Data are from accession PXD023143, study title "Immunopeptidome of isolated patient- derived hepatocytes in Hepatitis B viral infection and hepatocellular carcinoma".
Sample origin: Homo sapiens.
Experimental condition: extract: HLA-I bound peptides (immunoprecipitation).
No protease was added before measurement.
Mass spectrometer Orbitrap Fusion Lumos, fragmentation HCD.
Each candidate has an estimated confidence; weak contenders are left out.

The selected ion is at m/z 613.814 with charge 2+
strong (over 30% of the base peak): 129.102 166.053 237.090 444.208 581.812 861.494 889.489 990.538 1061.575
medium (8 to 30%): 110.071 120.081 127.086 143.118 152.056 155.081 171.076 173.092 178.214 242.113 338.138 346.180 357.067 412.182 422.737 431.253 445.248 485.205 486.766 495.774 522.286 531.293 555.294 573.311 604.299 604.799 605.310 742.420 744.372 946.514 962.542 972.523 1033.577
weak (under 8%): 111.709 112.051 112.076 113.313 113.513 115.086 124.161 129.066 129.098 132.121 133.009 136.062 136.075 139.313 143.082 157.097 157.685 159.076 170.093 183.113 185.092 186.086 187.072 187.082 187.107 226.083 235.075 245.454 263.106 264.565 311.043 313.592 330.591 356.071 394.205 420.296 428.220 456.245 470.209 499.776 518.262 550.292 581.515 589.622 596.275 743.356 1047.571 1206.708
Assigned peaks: y1 at 166.053, y2 at 237.090, y3 at 338.138, y4 at 485.205, b6 at 742.420, b7 at 889.489, b7++ at 445.248, b8 at 990.538, b8++ at 495.774, b9 at 1061.575, b9++ at 531.293, y2-CH4SO at 173.092, b8-H2O at 972.523, b8-H2O++ at 486.766, b9-H2O++ at 522.286, a7 at 861.494, a8 at 962.542, a9 at 1033.577, p-CH4SO++ at 581.812, immonium F at 120.081
Putative peptide: KRISEQFTAM[Oxidation], 0.90
PTMs: oxidation on M10
Explained intensity: 49%
Backbone bonds with an ion: 4 of 9
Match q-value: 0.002